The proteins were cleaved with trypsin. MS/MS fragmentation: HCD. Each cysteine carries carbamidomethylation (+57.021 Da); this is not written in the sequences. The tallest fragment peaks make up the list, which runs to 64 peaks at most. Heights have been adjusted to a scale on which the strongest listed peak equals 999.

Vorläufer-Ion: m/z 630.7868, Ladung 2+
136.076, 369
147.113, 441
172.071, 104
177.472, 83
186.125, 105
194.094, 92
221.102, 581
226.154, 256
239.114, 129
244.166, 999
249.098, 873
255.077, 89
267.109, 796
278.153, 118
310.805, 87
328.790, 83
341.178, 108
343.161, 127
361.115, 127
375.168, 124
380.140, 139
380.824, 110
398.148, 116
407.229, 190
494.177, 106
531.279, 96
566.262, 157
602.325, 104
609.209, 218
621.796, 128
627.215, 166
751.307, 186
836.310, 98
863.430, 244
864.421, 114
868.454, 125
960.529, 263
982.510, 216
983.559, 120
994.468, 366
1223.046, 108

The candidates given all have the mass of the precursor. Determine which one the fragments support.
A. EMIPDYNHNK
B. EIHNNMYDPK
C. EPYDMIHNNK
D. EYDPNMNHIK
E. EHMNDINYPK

Select E (EHMNDINYPK). For the b and y ions, the match counts are 2 for A, 3 for B, 2 for C, 2 for D and 9 for E.

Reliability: firm, 99%
Assignments:
| m/z | ion |
|---|---|
| 136.076 | Imm-Y |
| 147.113 | y(1) |
| 226.154 | y(2)-H2O |
| 239.114 | a(2) |
| 244.166 | y(2) |
| 249.098 | b(2)-H2O |
| 267.109 | b(2) |
| 343.161 | internal NDI |
| 361.115 | internal MND |
| 375.168 | internal NYP |
| 380.140 | b(3)-H2O |
| 398.148 | b(3) |
| 407.229 | y(3) |
| 494.177 | b(4)-H2O |
| 566.262 | y(9)++ |
| 609.209 | b(5)-H2O |
| 627.215 | b(5) |
| 863.430 | y(7) |
| 994.468 | y(8) |